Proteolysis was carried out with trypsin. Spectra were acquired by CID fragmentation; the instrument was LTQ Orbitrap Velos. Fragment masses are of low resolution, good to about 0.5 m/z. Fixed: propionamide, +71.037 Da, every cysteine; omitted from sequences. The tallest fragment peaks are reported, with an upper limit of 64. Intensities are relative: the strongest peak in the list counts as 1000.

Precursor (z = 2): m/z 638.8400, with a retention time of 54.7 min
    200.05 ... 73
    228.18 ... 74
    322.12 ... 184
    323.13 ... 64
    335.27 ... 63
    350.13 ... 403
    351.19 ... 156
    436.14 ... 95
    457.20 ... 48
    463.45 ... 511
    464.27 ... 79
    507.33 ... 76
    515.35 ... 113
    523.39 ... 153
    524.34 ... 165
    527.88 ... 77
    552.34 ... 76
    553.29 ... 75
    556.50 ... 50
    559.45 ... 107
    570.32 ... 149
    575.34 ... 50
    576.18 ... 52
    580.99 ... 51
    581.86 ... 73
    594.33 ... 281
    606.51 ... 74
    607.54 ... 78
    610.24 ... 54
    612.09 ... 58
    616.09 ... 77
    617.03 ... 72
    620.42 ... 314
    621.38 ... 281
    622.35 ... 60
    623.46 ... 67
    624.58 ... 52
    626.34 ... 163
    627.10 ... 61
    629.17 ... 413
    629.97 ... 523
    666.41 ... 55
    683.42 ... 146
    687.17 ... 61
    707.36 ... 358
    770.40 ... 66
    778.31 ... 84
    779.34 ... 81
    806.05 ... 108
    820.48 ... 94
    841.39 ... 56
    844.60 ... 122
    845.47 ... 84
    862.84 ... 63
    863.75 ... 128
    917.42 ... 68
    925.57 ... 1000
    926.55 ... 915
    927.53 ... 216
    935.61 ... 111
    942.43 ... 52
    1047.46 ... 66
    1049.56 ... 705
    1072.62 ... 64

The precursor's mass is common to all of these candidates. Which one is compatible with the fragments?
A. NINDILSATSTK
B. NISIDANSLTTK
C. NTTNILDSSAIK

A

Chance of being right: 0.99
Fragment annotation: 228.18: b2; 335.27: y3; 436.14: y4; 457.20: b4; 507.33: y5; 552.34: b5-H2O; 570.32: b5; 581.86: y11++; 594.33: y6; 629.97: precursor-H2O++; 666.41: b6-NH3; 683.42: b6; 707.36: y7; 770.40: b7; 820.48: y8; 841.39: b8; 917.42: y9-H2O; 935.61: y9; 942.43: b9; 1049.56: y10